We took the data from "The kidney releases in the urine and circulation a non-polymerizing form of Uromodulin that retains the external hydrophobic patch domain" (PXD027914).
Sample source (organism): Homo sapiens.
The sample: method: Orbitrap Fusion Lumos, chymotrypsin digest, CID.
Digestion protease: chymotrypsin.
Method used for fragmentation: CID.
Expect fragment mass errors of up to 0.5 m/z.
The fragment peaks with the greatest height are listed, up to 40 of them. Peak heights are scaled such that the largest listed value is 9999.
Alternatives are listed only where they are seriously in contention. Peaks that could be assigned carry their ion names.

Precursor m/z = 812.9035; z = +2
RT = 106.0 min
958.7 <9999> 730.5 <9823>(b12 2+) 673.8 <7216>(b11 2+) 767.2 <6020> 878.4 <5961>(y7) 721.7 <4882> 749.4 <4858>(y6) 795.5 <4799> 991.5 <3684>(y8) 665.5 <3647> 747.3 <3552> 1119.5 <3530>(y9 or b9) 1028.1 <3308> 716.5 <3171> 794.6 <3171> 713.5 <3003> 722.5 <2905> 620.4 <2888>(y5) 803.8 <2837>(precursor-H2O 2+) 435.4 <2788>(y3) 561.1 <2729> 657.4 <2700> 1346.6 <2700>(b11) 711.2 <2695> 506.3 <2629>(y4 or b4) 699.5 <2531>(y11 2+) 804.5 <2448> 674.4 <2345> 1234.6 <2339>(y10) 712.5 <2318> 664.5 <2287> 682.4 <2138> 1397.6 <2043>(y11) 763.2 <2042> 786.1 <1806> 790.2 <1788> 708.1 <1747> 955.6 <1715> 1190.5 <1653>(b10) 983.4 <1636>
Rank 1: INYDQLEENARLF, confident, 99%
Modified residues: none
Calculated monoisotopic mass: 1623.7893 Da
Mass error: +1.9 ppm
Intensity explained: 42%
Cleavages seen: 9 of 12
Species: Homo sapiens